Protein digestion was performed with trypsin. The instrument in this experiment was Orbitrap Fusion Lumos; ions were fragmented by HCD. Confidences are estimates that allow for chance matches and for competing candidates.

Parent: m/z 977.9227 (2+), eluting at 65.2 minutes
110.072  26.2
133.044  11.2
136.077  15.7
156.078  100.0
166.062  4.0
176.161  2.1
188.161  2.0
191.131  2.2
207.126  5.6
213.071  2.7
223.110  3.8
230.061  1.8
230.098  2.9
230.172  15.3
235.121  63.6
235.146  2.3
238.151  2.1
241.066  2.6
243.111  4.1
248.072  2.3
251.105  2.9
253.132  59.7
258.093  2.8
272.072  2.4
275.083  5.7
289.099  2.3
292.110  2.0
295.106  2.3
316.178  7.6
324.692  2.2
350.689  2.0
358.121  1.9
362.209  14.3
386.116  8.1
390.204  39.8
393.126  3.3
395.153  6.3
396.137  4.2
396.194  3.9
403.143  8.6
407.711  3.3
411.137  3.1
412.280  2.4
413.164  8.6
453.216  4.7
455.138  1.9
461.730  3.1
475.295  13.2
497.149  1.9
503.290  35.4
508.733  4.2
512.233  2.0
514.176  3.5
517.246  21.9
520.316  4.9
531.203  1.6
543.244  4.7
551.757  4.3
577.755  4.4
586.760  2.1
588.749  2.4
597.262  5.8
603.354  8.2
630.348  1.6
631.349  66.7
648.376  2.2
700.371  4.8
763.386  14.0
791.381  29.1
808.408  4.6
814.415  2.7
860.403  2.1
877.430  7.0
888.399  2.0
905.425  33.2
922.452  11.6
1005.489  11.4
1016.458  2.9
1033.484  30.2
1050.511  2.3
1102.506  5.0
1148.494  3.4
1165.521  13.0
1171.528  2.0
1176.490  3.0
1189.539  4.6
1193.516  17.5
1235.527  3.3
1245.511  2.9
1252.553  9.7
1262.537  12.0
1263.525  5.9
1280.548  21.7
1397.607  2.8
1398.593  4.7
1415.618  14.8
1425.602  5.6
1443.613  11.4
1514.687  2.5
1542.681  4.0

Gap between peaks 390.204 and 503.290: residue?
A difference of 113.086 is observed; it matches leucine or isoleucine (L/I), residue mass 113.084.

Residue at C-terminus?
H, histidine.

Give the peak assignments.
ion	m/z
y1	156.078
y2	253.132
y3	413.164
y4	512.233
b1	390.204
b2	503.290
b3	631.349
b4	791.381
b5	905.425
b6	1033.484
b7	1193.516
b8	1280.548
b9	1443.613
b10	1542.681
y2-18	235.121
y3-18	395.153
b5-17	888.399
b6-17	1016.458
b7-17	1176.490
b8-18	1262.537
b8-17	1263.525
b9-18	1425.602
a1	362.209
a2	475.295
a3	603.354
a4	763.386
a5	877.430
a6	1005.489
a7	1165.521
a8	1252.553
a9	1415.618
a10	1514.687
int. SY-28	223.110
int. C[+57.0215]S-18	230.061
int. C[+57.0215]P-28	230.098
int. NQ	243.111
int. C[+57.0215]S	248.072
int. SY	251.105
int. C[+57.0215]P	258.093
int. C[+57.0215]N	275.083
int. QC[+57.0215]	289.099
int. C[+57.0215]SY-18	393.126
int. QC[+57.0215]N	403.143
int. C[+57.0215]SY	411.137
int. QC[+57.0215]NQ	531.203
imm(H)	110.072
imm(C(cam))	133.044
imm(Y)	136.077
intact tag	230.172

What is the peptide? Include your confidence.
{"[+229.1629]-C[+57.0215]IQC[+57.0215]NQC[+57.0215]SYVC[+57.0215]PH": 0.99}

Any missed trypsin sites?
The peptide contains none.

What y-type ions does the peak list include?
y1, y2, y3 and y4.